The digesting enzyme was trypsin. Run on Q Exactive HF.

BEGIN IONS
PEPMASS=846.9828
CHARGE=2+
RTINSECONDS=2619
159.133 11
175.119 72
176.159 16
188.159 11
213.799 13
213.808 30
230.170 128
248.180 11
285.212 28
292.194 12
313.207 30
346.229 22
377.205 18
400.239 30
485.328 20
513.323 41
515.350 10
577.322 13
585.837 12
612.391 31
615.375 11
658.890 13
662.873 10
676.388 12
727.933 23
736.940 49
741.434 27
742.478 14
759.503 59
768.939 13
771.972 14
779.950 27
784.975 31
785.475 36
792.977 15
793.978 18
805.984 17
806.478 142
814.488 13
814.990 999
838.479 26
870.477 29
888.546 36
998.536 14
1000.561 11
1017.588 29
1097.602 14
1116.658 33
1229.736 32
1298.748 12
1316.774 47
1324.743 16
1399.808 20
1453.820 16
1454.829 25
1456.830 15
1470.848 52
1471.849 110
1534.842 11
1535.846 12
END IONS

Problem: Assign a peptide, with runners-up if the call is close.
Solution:
#1 [TMT6plex]-M[Oxidation]SLVEEGAVK[TMT6plex]R: high, 99%

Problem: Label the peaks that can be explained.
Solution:
  175.12 y1
  759.50 y5
  888.55 y6
  1017.59 y7
  1116.66 y8
  1229.74 y9
  615.38 y9++
  1316.77 y10
  658.89 y10++
  377.21 b1
  577.32 b3
  676.39 b4
  515.35 y2-NH3
  742.48 y5-NH3
  1000.56 y7-NH3
  400.24 b2-CH4SO
  513.32 b3-CH4SO
  612.39 b4-CH4SO
  741.43 b5-CH4SO
  870.48 b6-CH4SO
  998.54 b8-CH4SO
  1097.60 b9-CH4SO
  814.99 precursor-CH4SO++
  838.48 precursor-NH3++
  230.17 tag ion